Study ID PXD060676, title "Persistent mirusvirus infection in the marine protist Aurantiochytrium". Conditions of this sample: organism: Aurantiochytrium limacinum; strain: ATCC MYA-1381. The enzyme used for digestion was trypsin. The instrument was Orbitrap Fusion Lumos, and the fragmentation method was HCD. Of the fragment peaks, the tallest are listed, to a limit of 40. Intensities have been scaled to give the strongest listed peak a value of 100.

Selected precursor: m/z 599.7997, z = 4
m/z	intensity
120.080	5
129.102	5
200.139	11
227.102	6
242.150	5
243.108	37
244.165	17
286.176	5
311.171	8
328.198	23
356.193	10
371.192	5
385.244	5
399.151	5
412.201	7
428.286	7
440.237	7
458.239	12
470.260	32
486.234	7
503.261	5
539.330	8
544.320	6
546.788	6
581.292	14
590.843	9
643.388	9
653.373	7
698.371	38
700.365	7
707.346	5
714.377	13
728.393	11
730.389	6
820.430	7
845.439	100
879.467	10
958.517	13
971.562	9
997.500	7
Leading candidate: R(me)GPFGGNHVVGM(ox)TGDGVNDAPALK (prob. 15%); else RGPFGGNHVVGM(ox)TGD(me)GVNDAPALK (prob. 15%); else something unlisted (prob. 70%)
Annotated peaks (first sequence): 120.080 -> immonium F, 129.102 -> y1-H2O, 356.193 -> y7-NH3 2+, 428.286 -> y4, 546.788 -> b11 2+, 700.365 -> b7, 728.393 -> y7